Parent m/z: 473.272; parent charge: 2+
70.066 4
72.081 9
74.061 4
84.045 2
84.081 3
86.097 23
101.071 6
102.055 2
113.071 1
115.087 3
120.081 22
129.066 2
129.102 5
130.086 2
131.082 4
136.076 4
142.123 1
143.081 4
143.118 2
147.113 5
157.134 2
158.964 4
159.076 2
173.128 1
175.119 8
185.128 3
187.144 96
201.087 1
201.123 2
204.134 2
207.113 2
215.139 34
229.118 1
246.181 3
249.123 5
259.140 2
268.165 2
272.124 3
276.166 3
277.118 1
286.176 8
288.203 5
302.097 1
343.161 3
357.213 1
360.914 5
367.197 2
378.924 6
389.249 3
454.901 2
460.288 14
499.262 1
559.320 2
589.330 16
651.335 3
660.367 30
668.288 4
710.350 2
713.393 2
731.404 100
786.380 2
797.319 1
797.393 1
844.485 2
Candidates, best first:
- TLAAEAITR (99%)
Chemical formula: C40H72N12O14
Matched intensity: 73%
Backbone bonds with an ion: 8 of 8
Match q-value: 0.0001
Taxon: Nitrososphaera viennensis
Residues whose order the peaks leave open: none
Fragment ions:
74.061: a1+
84.045: imm. E-H2O
86.097: imm. L/I
102.055: imm. E
115.087: AA-CO internal
143.081: AA internal
157.134: LA-CO internal
175.119: y1+
185.128: LA internal
187.144: a2+
201.087: AE internal
215.139: b2+
259.140: y2-NH3+
268.165: b3-H2O+
272.124: AAE internal
276.166: y2+
286.176: b3+
343.161: AAEA internal
357.213: b4+
389.249: y3+
460.288: y4+
589.330: y5+
660.367: y6+
713.393: y7-H2O+
731.404: y7+
844.485: y8+

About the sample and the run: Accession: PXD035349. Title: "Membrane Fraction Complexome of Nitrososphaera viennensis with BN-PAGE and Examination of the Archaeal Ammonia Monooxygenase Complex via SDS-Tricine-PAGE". The sample was prepared from Nitrososphaera viennensis EN76. Sample conditions: strain: EN76; material: membrane fraction; medium: freshwater medium with ammonium chloride and pyruvate; setting: continuous bioreactor culture; extract: n-dodecyl-beta-D-maltoside solubilised membrane proteins, gel bands. Enzyme used for proteolysis: trypsin. The instrument used was Q Exactive HF. Charge deconvolution was applied to those fragments whose charge was readable.